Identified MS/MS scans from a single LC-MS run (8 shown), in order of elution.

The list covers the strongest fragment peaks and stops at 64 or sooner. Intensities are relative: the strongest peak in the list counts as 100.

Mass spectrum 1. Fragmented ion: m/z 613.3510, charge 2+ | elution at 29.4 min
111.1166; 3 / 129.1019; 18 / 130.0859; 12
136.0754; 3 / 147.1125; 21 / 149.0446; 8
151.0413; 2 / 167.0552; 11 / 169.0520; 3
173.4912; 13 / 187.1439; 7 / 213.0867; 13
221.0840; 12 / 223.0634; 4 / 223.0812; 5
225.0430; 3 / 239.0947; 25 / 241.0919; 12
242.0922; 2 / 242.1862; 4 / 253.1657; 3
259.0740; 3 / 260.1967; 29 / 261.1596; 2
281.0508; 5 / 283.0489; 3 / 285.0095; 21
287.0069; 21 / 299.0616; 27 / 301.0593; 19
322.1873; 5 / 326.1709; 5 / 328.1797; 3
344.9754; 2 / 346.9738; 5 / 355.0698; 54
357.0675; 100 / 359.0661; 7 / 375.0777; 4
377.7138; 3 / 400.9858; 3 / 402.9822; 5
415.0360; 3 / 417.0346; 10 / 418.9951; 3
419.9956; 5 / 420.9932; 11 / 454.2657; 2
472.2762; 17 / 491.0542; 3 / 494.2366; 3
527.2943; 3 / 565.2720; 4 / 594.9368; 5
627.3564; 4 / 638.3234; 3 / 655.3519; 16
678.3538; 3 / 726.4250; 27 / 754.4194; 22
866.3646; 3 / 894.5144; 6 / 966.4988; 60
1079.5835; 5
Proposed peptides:
1. LREQQVPDLK | near certain
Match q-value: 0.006; Specificity: one end was not made by the enzyme
Assignments: y1-H2O (129.1019) | y1-NH3 (130.0859) | y1 (147.1125) | y2-H2O (242.1862) | b2-NH3 (253.1657) | y2 (260.1967) | internal PDL (326.1709) | b5²⁺ (328.1797) | b6²⁺ (377.7138) | y4-H2O (454.2657) | y4 (472.2762) | b4 (527.2943) | a5 (627.3564) | b5-NH3 (638.3234) | b5 (655.3519) | a6 (726.4250) | b6 (754.4194) | b8 (966.4988) | b9 (1079.5835)

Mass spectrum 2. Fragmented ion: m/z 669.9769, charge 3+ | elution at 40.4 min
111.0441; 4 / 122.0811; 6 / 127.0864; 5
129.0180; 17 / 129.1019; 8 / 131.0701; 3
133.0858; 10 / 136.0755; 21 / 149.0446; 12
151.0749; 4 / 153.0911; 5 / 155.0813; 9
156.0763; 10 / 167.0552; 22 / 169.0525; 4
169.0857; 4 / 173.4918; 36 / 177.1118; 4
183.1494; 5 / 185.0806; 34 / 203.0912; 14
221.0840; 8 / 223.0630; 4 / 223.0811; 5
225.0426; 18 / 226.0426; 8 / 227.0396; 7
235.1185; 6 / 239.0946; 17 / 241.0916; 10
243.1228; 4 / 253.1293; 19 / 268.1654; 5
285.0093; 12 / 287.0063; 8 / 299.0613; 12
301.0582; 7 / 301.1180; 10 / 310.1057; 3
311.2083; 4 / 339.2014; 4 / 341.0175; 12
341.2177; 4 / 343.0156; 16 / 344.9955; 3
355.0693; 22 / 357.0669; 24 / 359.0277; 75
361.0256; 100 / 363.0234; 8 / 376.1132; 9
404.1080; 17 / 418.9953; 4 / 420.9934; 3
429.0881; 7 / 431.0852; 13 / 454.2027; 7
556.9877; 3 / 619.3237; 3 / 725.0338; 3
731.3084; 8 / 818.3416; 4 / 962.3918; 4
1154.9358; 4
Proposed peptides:
1. GPLAIDAGSYTGSSGGYNSPH | very likely
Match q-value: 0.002; Specificity: one end was not made by the enzyme
Assignments: a2 (127.0864) | imm. Y (136.0755) | b2 (155.0813) | y1 (156.0763) | y2-H2O (235.1185) | y2 (253.1293) | b3 (268.1654) | a4 (311.2083) | b4 (339.2014) | y4 (454.2027) | y7 (731.3084) | y8 (818.3416) | y10 (962.3918)

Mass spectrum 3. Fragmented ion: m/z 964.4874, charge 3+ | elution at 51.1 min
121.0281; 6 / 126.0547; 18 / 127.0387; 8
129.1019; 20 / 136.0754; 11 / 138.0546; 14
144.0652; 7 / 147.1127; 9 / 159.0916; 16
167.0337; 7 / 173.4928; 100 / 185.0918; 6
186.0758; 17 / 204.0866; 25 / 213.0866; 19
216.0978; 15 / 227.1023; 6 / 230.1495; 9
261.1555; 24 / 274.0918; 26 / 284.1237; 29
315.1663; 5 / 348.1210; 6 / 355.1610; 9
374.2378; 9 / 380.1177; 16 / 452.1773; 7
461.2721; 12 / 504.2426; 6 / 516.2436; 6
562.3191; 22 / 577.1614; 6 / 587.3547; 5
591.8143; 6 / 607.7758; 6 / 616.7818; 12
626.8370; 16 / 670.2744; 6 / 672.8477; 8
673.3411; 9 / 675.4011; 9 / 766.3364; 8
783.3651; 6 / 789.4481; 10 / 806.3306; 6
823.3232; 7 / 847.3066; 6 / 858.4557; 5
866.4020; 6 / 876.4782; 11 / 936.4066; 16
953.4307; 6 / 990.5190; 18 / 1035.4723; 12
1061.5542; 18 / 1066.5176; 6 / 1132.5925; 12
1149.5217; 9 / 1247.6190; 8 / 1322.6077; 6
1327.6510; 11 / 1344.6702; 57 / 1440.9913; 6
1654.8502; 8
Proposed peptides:
1. TKNGDSGM[Dioxidation]LVNTALLPDAANSNITSIGGK | very likely
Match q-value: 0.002
Assignments: y1-H2O (129.1019) | y1 (147.1127) | b2 (230.1495) | y3 (261.1555) | internal PDA (284.1237) | internal VNT (315.1663) | internal PDAA (355.1610) | y4 (374.2378) | y5 (461.2721) | b5 (516.2436) | y6 (562.3191) | b12-H2O²⁺ (616.7818) | y14²⁺ (672.8477) | y7 (675.4011) | y8 (789.4481) | b8 (823.3232) | y9 (876.4782) | b9 (936.4066) | y10 (990.5190) | b10 (1035.4723) | y11 (1061.5542) | y12 (1132.5925) | b11 (1149.5217) | y13 (1247.6190) | y14-NH3 (1327.6510) | y14 (1344.6702)

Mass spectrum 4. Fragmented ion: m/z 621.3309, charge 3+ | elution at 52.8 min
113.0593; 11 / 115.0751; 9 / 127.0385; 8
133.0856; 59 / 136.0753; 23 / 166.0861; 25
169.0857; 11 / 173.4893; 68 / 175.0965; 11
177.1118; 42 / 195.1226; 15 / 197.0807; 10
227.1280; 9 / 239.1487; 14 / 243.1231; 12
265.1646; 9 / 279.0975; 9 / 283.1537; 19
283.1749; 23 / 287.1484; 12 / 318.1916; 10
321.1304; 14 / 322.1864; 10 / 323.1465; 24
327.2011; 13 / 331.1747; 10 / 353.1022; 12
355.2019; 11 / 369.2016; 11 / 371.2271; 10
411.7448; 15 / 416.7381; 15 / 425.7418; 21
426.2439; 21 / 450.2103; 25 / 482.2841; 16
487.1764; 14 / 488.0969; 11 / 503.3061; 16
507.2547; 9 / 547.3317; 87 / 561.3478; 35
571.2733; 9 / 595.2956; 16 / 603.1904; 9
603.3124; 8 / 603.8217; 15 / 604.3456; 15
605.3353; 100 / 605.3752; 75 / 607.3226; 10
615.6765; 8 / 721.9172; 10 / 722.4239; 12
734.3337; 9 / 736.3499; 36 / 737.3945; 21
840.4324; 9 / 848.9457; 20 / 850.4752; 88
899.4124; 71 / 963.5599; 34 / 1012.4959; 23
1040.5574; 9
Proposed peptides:
1. TIAHNSLLIYDPKETF | very likely
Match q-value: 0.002; Specificity: one end was not made by the enzyme
Assignments: imm. Y (136.0753) | y1 (166.0861) | internal IAH (322.1864) | internal AHN (323.1465) | b7²⁺ (369.2016) | b8-H2O²⁺ (416.7381) | b8²⁺ (425.7418) | b8²⁺+i (426.2439) | y7²⁺ (450.2103) | b9²⁺ (482.2841) | y5-H2O (603.3124) | y6 (736.3499) | b7 (737.3945) | b15-NH3²⁺ (840.4324) | b15²⁺ (848.9457) | b8 (850.4752) | y7 (899.4124) | b9 (963.5599) | y8 (1012.4959)

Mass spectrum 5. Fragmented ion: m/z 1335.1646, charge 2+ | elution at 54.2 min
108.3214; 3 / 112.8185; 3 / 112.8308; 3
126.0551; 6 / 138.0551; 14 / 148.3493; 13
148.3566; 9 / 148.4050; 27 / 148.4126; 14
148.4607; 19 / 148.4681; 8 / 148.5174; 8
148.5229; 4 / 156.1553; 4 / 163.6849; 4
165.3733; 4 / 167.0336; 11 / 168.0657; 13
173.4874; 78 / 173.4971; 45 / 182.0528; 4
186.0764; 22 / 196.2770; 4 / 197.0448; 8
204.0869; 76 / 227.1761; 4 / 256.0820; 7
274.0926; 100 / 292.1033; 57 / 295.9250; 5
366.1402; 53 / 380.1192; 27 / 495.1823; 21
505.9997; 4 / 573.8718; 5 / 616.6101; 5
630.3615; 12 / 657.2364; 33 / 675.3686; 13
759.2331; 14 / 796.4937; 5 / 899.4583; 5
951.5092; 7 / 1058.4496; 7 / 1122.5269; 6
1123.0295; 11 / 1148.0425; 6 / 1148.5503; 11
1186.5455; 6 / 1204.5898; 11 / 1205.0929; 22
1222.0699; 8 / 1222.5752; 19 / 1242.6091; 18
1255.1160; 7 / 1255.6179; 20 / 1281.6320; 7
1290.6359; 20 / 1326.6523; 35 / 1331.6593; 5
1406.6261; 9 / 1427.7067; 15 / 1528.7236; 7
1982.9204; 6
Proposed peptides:
1. ILAQGFGPDNQTPDYTYLKGDITAA | near certain
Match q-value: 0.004; Specificity: one end was not made by the enzyme
Assignments: b2 (227.1761) | b6 (630.3615) | y7 (675.3686) | b9 (899.4583) | y9 (951.5092) | y21²⁺ (1122.5269) | y21²⁺+i (1123.0295) | b21²⁺ (1148.0425) | b21²⁺+i (1148.5503) | y22²⁺ (1186.5455) | b22²⁺ (1204.5898) | b22²⁺+i (1205.0929) | y23²⁺ (1222.0699) | y23²⁺+i (1222.5752) | b12 (1242.6091) | b23²⁺ (1255.1160) | b23²⁺+i (1255.6179) | b24-H2O²⁺ (1281.6320) | b24²⁺ (1290.6359) | parent-NH3²⁺ (1326.6523) | y13 (1427.7067) | y14 (1528.7236) | y18 (1982.9204)

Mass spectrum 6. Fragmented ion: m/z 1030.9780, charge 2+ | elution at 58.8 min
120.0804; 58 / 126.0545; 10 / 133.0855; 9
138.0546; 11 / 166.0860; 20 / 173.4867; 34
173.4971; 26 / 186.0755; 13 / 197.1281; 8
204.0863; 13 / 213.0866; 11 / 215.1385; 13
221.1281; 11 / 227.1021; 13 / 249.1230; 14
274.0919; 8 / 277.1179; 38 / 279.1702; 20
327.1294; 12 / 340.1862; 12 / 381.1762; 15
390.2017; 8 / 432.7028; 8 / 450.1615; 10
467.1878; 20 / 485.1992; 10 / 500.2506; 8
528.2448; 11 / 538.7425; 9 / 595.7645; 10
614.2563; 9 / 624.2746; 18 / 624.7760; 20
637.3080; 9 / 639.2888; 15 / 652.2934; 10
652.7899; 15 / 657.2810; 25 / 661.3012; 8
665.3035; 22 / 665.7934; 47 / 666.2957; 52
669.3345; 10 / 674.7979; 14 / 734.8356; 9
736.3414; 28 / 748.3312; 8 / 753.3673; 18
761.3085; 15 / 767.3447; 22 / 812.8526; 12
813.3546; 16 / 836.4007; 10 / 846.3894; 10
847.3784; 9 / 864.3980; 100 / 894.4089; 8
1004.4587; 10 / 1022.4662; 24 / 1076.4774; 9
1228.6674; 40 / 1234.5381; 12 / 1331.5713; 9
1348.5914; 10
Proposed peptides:
1. ASPPGEFHAQPDNGTFELF | very likely
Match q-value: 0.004; Specificity: one end was not made by the enzyme
Assignments: imm. F (120.0804) | y1 (166.0860) | y2 (279.1702) | internal PDN (327.1294) | internal PPGE (381.1762) | y3-H2O (390.2017) | internal PDNGT (485.1992) | internal PPGEF (528.2448) | internal PGEFHA (639.2888) | internal PPGEFH (665.3035) | b13-H2O²⁺ (665.7934) | b13-H2O²⁺+i (666.2957) | b13²⁺ (674.7979) | b9 (894.4089) | b10-H2O (1004.4587) | b10 (1022.4662) | b12 (1234.5381) | b13-NH3 (1331.5713) | b13 (1348.5914)

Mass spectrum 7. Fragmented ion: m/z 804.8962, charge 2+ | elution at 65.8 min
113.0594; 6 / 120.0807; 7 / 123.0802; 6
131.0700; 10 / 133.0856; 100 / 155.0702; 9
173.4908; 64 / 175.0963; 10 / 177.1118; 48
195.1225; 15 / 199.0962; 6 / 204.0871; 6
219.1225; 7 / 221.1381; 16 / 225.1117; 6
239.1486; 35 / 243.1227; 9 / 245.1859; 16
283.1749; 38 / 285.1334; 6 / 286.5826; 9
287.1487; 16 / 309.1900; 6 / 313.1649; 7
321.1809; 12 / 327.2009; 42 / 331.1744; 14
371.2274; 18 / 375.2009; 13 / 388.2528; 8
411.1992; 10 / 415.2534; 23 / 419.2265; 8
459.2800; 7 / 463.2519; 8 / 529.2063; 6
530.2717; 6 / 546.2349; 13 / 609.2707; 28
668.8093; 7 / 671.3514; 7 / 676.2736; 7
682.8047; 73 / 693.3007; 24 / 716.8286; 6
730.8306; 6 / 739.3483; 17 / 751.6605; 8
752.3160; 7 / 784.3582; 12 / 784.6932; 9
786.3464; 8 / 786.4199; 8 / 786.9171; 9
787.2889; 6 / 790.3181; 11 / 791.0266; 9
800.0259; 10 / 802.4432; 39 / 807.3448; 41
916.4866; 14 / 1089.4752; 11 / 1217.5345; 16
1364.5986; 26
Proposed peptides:
1. M[Oxidation]GAGNVFNPGQQFIL | very likely
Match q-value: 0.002; Specificity: one end was not made by the enzyme
Assignments: imm. F (120.0807) | y2 (245.1859) | internal PGQQ (411.1992) | b6-NH3 (529.2063) | b6 (546.2349) | internal PGQQFI (671.3514) | b7-NH3 (676.2736) | b7 (693.3007) | b8-NH3 (790.3181) | y7 (802.4432) | b8 (807.3448) | y8 (916.4866) | b11 (1089.4752) | b12 (1217.5345) | b13 (1364.5986)

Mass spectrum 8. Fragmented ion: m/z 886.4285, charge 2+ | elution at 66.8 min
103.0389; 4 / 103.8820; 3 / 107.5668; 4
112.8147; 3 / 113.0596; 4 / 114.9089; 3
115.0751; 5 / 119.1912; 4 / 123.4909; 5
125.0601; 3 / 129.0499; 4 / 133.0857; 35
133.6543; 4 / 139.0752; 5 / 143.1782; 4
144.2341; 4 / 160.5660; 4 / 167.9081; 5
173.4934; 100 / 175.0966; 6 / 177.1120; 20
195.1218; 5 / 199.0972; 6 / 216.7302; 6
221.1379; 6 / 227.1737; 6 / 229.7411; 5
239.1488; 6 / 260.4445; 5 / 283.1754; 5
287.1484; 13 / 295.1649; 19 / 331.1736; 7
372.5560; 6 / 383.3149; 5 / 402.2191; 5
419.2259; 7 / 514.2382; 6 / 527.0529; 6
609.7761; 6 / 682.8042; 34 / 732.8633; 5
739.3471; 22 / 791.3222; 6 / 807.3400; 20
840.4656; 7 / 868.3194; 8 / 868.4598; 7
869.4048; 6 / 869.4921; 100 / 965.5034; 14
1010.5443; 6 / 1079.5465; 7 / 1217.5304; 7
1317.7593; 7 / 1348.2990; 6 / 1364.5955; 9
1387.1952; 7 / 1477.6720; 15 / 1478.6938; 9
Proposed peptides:
1. M[Oxidation]GAGNVFNPGQQFILY | very likely
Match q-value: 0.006; Specificity: one end was not made by the enzyme
Assignments: y2 (295.1649) | b8 (807.3400) | y7 (868.4598) | y8 (965.5034) | y9 (1079.5465) | b12 (1217.5304) | b13 (1364.5955) | b14 (1477.6720)

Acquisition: Proteolysis: trypsin. For these measurements the instrument was Orbitrap Fusion and fragmentation was done by HCD.